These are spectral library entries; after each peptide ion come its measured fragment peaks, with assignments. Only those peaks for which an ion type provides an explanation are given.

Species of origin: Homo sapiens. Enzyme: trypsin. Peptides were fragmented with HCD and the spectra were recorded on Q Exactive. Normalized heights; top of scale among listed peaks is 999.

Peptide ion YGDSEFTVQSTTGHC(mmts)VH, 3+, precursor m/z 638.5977
136.08|999 = Y immonium
156.08|181 = y(1)
171.08|38 = internal-ST-H2O
173.13|101 = internal-TV-CO
183.11|36 = internal-TV-H2O
189.09|39 = internal-ST
193.10|95 = a(2)
199.07|41 = internal-SE-H2O
200.14|68 = internal-VQ-CO
201.12|59 = internal-TV
203.07|19 = internal-DS
217.08|75 = internal-SE
221.09|161 = b(2)
221.13|27 = internal-FT-CO
228.13|70 = internal-VQ
231.11|50 = internal-FT-H2O
249.12|94 = internal-FT
260.09|47 = internal-GDS
314.10|36 = internal-DSE-H2O
332.11|35 = internal-DSE
336.12|113 = b(3)
364.15|21 = internal-SEF
404.14|60 = y(3)
499.20|30 = y(9)-H2O^2+
499.69|78 = y(9)-NH3^2+
541.20|47 = y(4)
557.74|46 = y(10)^2+
598.22|58 = y(5)
608.26|20 = y(11)^2+
681.80|36 = y(12)^2+
699.27|101 = b(6)
782.30|35 = b(7)-H2O
800.31|93 = b(7)
869.34|19 = y(8)-H2O
887.35|212 = y(8)
997.40|39 = y(9)-H2O
998.38|158 = y(9)-NH3
1015.41|73 = y(9)
1114.47|69 = b(10)
1215.53|54 = b(11)
Confidence: 99%